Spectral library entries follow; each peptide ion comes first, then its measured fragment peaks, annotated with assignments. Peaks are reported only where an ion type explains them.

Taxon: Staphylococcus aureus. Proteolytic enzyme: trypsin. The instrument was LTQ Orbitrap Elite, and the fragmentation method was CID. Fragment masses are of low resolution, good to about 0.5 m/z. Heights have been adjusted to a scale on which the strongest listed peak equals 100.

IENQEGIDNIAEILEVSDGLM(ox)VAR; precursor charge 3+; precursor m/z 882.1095
492.29	20	y4
605.49	16	y5
662.41	29	y6
720.43	34	b13²⁺
777.39	69	y7
784.56	15	b7
841.62	46	b15²⁺
864.47	100	y8
865.54	38	y8 M+1
890.85	14	b16²⁺
934.81	21	b17²⁺
963.68	14	y9
1013.37	12	b9
1016.31	11	y19²⁺
1077.04	16	b20²⁺
1126.70	18	b10
1150.94	14	b21²⁺
1191.29	12	b22-H2O²⁺
1200.48	27	b22²⁺
1235.62	48	b23²⁺
1326.69	12	b12
1439.76	15	b13
1552.95	20	b14
1553.98	14	b14 M+1
Estimated probability: 99%